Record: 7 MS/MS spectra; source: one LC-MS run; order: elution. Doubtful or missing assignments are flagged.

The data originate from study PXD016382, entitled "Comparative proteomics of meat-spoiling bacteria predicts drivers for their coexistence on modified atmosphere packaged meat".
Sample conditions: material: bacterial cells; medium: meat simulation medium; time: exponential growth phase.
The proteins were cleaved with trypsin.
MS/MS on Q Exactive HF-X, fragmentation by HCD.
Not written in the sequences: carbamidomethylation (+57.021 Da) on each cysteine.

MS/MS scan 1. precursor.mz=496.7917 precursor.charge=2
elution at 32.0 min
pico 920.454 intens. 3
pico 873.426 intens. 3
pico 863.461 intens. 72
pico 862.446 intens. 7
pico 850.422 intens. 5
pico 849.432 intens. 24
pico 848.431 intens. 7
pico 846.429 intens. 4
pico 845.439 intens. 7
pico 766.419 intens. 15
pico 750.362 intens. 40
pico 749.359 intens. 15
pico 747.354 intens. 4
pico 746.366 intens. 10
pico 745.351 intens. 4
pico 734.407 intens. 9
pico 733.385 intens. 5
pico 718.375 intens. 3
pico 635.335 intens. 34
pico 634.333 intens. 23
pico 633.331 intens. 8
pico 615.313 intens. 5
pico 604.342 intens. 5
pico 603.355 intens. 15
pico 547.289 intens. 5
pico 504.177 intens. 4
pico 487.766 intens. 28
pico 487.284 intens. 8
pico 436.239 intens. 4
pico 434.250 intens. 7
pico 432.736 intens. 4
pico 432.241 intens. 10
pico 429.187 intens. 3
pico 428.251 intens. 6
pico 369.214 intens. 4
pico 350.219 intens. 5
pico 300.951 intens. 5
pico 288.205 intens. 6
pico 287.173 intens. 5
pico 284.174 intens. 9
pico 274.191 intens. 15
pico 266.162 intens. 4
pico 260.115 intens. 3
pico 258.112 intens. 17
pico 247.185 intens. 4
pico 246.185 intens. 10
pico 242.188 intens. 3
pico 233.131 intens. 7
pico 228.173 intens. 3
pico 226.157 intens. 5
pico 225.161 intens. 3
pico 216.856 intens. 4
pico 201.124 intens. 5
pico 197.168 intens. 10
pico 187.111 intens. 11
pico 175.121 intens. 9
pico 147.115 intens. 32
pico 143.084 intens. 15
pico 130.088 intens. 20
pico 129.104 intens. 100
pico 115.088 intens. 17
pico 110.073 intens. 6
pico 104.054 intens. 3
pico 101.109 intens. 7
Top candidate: KPYSIEVR via the M+1 peak
Confidence: confident, 98%
Measured neutral mass: 991.569 Da (M+1 peak)
Ions assigned: y1 = 175.121, y2 = 274.191, y5 = 603.355, y6 = 766.419, y7 = 863.461, y7^2 = 432.241, b2 = 226.157, a1 = 101.109, precursor-H2O^2 = 487.284

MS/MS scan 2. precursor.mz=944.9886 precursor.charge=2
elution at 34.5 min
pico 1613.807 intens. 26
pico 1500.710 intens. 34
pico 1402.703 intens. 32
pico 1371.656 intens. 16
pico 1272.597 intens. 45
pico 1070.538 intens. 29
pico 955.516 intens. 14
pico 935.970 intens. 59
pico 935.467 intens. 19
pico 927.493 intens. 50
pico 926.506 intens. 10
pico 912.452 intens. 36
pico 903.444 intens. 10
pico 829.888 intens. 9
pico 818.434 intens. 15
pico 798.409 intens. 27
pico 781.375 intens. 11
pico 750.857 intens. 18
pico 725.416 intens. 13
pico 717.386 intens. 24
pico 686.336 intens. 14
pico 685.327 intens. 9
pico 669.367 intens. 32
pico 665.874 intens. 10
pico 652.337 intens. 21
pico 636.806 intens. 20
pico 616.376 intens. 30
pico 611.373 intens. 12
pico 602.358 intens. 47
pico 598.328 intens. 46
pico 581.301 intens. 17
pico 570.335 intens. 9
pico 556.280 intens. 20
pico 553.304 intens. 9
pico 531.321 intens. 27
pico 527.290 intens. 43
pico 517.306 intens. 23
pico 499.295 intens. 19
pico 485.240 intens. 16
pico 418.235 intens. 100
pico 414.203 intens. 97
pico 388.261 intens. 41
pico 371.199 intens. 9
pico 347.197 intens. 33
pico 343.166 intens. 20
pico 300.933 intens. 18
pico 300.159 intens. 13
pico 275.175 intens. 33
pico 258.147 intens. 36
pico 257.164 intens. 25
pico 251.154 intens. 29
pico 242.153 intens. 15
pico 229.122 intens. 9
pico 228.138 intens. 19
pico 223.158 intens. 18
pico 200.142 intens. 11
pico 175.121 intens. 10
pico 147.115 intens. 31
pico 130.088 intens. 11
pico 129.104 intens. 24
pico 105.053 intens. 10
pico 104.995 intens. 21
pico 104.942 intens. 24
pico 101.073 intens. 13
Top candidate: RVNQLNTEDSDVELQK via the M+1 peak
Confidence: confident, 99%
Measured neutral mass: 1887.963 Da (M+1 peak)
Ions assigned: y1 = 147.115, y2 = 275.175, y3 = 388.261, y4 = 517.306, y5 = 616.376, y7 = 818.434, b5 = 611.373, b6 = 725.416, b8 = 955.516, b9 = 1070.538, b11 = 1272.597, b11^2 = 636.806, b12 = 1371.656, b12^2 = 686.336, b13 = 1500.710, b13^2 = 750.857, b14 = 1613.807, y1-H2O = 129.104, y1-NH3 = 130.088, y2-H2O = 257.164, y2-NH3 = 258.147, y4-H2O = 499.295, b14-H2O^2 = 798.409, precursor-NH3^2 = 935.970, int(ELQ) = 371.199, imm. Q = 101.073

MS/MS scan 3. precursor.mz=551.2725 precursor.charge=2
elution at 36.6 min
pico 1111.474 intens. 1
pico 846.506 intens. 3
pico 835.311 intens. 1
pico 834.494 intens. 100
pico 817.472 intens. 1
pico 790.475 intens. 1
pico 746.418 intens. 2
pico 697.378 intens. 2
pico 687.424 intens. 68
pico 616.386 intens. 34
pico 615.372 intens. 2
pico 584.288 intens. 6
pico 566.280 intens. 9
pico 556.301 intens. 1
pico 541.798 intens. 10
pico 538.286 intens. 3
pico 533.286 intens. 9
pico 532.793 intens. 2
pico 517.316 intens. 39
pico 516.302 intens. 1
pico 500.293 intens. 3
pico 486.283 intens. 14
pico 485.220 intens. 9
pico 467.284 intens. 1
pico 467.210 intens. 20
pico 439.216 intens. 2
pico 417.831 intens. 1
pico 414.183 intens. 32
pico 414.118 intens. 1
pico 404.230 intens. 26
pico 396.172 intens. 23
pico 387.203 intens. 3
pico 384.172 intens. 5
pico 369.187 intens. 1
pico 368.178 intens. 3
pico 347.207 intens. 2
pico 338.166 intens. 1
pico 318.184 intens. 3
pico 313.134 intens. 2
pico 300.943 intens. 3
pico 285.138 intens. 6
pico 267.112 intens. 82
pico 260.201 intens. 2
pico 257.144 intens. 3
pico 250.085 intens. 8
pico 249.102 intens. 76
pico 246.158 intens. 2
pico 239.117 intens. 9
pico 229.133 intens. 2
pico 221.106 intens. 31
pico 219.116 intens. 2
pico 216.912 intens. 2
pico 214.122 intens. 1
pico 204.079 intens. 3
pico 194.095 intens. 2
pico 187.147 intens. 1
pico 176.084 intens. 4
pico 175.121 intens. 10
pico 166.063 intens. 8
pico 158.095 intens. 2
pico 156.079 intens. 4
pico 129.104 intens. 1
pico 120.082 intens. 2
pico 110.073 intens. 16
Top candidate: CGHMVLMPR via the M+1 peak
Confidence: tentative, 45%
Measured neutral mass: 1100.530 Da (M+1 peak)
Ions assigned: y1 = 175.121, y4 = 516.302, y5 = 615.372, y6 = 746.418, y1-NH3 = 158.095, imm. H = 110.073

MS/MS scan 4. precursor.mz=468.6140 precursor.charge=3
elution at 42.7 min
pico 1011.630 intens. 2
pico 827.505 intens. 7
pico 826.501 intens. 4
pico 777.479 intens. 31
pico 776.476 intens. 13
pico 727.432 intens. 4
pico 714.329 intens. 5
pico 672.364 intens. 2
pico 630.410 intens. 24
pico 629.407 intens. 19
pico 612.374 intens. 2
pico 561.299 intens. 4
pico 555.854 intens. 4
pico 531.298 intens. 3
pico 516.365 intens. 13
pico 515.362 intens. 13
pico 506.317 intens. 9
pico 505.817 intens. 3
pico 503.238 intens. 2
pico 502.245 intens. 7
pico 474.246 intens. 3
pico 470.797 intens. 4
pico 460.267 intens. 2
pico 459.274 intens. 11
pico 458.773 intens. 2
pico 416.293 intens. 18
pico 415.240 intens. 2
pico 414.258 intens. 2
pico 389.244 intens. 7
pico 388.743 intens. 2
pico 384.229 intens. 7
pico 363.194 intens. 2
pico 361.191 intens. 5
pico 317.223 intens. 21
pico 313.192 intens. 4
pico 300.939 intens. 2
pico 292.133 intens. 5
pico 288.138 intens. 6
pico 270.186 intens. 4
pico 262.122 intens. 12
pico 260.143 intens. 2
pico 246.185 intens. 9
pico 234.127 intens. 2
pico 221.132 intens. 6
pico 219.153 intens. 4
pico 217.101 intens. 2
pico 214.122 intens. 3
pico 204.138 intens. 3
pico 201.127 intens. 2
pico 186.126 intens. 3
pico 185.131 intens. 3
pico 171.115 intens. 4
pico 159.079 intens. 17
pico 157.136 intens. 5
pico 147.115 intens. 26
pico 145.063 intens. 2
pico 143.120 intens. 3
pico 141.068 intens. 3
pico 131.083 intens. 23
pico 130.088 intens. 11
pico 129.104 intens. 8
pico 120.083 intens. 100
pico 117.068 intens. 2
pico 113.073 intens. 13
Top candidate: SGFVAIVGRPNVGK via the M+3 peak
Confidence: fairly confident, 90%
Measured neutral mass: 1402.820 Da (M+3 peak)
Ions assigned: y1 = 147.115, y2 = 204.138, y7 = 727.432, y8 = 826.501, y10^2 = 505.817, b2 = 145.063, b3 = 292.133, y1-H2O = 129.104, y1-NH3 = 130.088, y2-H2O = 186.126, a2 = 117.068, int(IVG) = 270.186, imm. F = 120.083, y10^2+i = 506.317, y8+i = 827.505

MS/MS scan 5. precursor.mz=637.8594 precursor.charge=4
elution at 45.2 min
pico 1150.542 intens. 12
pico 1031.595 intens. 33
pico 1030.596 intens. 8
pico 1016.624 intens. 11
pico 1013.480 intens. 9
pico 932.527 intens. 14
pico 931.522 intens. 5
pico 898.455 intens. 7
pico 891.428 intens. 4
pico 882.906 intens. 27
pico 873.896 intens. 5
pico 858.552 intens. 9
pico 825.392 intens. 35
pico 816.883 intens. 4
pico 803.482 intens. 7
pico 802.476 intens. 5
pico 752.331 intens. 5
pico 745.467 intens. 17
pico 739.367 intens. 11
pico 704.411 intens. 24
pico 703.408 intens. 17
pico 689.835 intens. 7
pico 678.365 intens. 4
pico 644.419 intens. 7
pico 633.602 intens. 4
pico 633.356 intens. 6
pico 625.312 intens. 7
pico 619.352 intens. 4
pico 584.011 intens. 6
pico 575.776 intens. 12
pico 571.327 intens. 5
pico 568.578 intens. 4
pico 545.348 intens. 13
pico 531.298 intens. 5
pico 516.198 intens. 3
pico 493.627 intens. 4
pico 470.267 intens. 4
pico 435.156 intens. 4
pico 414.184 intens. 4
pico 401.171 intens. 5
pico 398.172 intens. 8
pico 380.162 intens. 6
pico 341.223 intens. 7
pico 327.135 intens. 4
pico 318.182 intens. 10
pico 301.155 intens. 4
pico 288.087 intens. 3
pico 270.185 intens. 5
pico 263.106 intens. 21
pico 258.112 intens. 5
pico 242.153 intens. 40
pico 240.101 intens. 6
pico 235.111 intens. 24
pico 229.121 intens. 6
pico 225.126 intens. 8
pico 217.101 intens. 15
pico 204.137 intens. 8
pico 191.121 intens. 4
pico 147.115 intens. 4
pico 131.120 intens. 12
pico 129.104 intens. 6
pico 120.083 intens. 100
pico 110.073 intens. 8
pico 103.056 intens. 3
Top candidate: none found
Measured neutral mass: 2547.408 Da

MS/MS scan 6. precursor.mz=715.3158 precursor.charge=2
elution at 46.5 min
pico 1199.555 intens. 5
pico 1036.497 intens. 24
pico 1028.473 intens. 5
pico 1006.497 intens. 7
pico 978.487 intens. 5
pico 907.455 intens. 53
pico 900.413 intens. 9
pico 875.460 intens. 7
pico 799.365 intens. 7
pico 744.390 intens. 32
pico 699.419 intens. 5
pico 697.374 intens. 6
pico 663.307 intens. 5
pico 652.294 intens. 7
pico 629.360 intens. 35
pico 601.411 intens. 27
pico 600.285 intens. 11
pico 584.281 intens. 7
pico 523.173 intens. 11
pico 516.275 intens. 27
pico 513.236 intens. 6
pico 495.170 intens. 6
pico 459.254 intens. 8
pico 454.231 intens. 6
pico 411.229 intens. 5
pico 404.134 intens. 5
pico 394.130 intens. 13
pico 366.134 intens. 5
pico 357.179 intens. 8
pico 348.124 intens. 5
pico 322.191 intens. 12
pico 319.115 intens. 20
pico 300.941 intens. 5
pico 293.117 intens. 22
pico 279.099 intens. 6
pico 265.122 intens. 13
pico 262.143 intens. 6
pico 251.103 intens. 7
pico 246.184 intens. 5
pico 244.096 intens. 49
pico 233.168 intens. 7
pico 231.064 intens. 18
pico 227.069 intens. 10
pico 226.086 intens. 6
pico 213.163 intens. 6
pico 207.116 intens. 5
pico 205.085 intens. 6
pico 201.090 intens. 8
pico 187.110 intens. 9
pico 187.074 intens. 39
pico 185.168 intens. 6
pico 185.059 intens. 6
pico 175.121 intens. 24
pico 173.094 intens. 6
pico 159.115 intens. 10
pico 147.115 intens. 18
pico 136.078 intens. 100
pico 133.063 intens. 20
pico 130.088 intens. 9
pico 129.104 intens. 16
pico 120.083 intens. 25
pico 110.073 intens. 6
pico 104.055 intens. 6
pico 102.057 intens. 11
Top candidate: N(+0.98)DYEYDLGHFR
Confidence: confident, 98%
Measured neutral mass: 1428.617 Da
Ions assigned: y1 = 175.121, y2 = 322.191, y3 = 459.254, y4 = 516.275, y5 = 629.360, y6 = 744.390, y7 = 907.455, y7^2 = 454.231, y8 = 1036.497, y9 = 1199.555, y9^2 = 600.285, b2 = 231.064, b3 = 394.130, b4 = 523.173, a3 = 366.134, int(YE-CO) = 265.122, int(DY) = 279.099, int(YE) = 293.117, imm. E = 102.057, imm. H = 110.073, imm. F = 120.083, imm. Y = 136.078

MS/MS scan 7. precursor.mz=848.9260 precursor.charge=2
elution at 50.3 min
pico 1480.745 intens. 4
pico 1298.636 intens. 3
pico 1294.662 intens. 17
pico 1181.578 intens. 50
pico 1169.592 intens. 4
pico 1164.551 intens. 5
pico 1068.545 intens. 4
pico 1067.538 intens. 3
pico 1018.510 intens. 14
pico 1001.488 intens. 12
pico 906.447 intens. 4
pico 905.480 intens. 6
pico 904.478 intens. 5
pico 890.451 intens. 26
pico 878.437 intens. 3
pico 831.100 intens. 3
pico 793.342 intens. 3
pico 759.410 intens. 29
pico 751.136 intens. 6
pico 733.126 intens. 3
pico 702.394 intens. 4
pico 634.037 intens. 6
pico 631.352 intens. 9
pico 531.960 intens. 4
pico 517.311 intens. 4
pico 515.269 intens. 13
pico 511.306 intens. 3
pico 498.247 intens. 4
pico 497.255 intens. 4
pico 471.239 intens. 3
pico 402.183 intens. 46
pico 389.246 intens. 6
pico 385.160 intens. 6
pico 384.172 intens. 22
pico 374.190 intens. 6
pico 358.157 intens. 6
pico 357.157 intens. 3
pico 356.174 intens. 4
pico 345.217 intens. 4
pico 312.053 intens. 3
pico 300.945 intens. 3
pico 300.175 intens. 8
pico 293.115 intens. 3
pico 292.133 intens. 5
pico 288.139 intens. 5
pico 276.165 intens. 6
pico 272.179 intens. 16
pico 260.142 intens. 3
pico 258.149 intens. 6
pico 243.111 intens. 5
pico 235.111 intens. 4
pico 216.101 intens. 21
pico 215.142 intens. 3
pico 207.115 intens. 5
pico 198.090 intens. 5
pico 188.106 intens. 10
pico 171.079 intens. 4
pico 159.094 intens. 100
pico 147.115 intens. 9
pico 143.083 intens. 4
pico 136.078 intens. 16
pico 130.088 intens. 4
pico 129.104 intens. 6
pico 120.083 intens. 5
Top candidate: NTWIYQMGANQIEK via the M+1 peak
Confidence: confident, 99%
Measured neutral mass: 1695.837 Da (M+1 peak)
Ions assigned: y1 = 147.115, y3 = 389.246, y4 = 517.311, y5 = 631.352, y6 = 702.394, y7 = 759.410, y8 = 890.451, y9 = 1018.510, y10 = 1181.578, y11 = 1294.662, y12 = 1480.745, b2 = 216.101, b3 = 402.183, b4 = 515.269, y1-H2O = 129.104, y1-NH3 = 130.088, y2-H2O = 258.149, y9-NH3 = 1001.488, y10-NH3 = 1164.551, b2-H2O = 198.090, b3-H2O = 384.172, b3-NH3 = 385.160, b4-H2O = 497.255, b4-NH3 = 498.247, a2 = 188.106, a3 = 374.190, int(NQ) = 243.111, int(TW-CO) = 260.142, int(WI-CO) = 272.179, int(TW) = 288.139, int(YQ) = 292.133, int(WI) = 300.175, imm. Y = 136.078, imm. W = 159.094